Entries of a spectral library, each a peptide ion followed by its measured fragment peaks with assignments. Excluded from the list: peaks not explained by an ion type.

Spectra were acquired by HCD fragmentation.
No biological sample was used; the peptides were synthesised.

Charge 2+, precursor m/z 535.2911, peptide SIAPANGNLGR
173.129	11	a(2)
201.123	21	b(2)
272.160	22	b(3)
391.202	1	y(8)-17^2
399.714	100	y(8)^2
426.720	2	y(9)-17^2
435.233	78	y(9)^2
516.292	2	y(5)
526.781	4	parent-17^2
630.333	3	y(6)
701.369	2	y(7)
798.422	39	y(8)
869.459	16	y(9)
Probability: 0.99